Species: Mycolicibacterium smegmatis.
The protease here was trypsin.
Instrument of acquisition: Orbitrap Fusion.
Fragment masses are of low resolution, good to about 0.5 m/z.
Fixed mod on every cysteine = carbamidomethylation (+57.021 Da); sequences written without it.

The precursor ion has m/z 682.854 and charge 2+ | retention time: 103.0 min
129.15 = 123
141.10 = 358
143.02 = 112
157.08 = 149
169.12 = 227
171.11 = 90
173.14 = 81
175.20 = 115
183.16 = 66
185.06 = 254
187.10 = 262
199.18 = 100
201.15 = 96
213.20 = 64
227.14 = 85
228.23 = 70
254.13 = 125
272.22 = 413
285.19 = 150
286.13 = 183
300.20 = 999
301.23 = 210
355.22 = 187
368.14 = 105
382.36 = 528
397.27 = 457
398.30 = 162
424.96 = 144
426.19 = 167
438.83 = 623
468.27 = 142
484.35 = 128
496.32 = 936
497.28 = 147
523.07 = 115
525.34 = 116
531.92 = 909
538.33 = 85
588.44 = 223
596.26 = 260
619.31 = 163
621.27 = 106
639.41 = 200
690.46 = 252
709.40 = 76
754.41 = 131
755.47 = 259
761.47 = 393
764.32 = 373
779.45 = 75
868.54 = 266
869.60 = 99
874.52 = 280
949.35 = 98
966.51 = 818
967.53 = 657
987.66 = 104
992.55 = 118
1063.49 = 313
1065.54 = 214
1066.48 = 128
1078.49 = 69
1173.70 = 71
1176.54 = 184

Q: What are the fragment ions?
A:
- y(1) +R, 175.20
- y(5), 639.41
- y(6) +D, 754.41
- y(8) +PD, 966.51
- y(9) +V, 1065.54
- b(2) +LW, 300.20
- b(4) +VP, 496.32
- y(1)-18, 157.08
- b(6)-17, 709.40
- b(10)-17, 1173.70
- a(2), 272.22
- a(4), 468.27
- b(4) M+1, 497.28
- y(9) M+1, 1066.48

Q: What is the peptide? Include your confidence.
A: LWVPDDFAFVR, probability 99%

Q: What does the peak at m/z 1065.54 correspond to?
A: The peak at m/z 1065.54 belongs to y(9), i.e. the last 9 residues (VPDDFAFVR), charge 1+.

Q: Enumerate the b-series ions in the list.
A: b2 and b4.

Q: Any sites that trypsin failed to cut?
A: It has none.